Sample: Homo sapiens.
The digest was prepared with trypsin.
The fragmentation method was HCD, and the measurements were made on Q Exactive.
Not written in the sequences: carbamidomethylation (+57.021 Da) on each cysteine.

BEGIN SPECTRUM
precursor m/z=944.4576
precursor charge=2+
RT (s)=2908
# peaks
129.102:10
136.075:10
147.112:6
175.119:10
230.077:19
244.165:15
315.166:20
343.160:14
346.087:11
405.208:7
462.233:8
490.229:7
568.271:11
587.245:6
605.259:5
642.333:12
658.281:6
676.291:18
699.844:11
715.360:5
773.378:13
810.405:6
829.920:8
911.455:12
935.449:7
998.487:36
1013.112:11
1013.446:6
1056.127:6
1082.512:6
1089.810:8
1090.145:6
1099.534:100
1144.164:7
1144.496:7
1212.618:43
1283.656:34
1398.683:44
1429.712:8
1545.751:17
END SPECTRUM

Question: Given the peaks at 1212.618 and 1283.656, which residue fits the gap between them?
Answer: The observed gap, 71.038, agrees with the residue mass of alanine (A), 71.037.

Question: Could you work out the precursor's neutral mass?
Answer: With 1.00728 as the proton mass, (m/z − 1.00728) × 2 = 1886.901 Da.

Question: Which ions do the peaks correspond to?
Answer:
- y1, 175.119
- y3, 405.208
- y4, 568.271
- y6, 810.405
- y7, 911.455
- y8, 998.487
- y9, 1099.534
- y10, 1212.618
- y11, 1283.656
- y11++, 642.333
- y12, 1398.683
- y12++, 699.844
- y13, 1545.751
- y13++, 773.378
- y14++, 829.920
- b3, 230.077
- b4, 343.160
- b5, 490.229
- b6, 605.259
- b7, 676.291
- y9-NH3, 1082.512
- b6-H2O, 587.245
- b7-H2O, 658.281
- a4, 315.166
- a5, 462.233
- prec-H2O++, 935.449
- immonium Y, 136.075

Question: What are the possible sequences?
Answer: GGDLFDAITSTNKYTER (prob. 99%)

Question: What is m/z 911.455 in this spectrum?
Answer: Peak at m/z 911.455, assigned y7: the last 7 residues (TNKYTER), charge 1+.

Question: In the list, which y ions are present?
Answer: y1, y3, y4, y6, y7, y8, y9, y10, y11, y12, y13 and y14.

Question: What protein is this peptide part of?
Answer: Serine/threonine-protein kinase DCLK1 (DCLK1, O15075), residues 470 to 486.

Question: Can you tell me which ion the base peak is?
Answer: That's y9 at m/z 1099.534, in other words the last 9 residues (TSTNKYTER), charge 1+.